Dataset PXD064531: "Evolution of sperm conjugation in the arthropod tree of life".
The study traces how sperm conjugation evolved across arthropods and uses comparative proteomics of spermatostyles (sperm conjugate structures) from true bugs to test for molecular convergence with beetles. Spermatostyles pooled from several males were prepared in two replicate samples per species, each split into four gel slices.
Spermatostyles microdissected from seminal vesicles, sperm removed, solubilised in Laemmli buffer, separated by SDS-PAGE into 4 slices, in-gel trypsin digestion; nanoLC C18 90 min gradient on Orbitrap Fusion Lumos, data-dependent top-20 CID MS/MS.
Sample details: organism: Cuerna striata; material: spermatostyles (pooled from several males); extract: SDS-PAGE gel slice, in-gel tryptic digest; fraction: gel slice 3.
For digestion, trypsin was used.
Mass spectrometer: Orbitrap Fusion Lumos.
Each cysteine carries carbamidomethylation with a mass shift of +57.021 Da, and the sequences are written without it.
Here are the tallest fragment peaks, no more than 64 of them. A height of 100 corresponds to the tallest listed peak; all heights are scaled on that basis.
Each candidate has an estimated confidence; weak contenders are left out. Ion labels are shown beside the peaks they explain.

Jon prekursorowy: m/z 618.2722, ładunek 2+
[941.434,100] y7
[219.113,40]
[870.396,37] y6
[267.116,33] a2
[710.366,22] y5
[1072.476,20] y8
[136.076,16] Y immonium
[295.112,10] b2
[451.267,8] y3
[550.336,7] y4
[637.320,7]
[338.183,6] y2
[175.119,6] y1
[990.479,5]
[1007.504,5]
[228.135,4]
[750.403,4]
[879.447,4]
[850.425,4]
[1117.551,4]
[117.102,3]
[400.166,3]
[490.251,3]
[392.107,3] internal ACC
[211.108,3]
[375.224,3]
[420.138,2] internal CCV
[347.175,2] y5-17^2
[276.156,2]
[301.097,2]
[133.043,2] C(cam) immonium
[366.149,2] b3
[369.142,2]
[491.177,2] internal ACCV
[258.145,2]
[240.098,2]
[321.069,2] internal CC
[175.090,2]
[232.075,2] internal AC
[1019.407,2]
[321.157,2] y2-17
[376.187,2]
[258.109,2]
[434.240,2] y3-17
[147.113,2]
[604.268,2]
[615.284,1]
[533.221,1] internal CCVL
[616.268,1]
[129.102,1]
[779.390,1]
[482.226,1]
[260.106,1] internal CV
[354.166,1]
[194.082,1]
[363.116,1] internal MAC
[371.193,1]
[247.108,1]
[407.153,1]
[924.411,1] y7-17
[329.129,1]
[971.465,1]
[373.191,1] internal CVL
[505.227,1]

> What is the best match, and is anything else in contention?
{"YMACCVLYR": "very strong, 99%"}
Apparently also in the isolation window: VQQEIFDVEK, charge 2, m/z 617.82; its peaks: y1 = 147.113, b2 = 228.135, y2 = 276.156, y3 = 375.224, y4 = 490.251, y5 = 637.320, y6 = 750.403, y7 = 879.447, y8 = 1007.504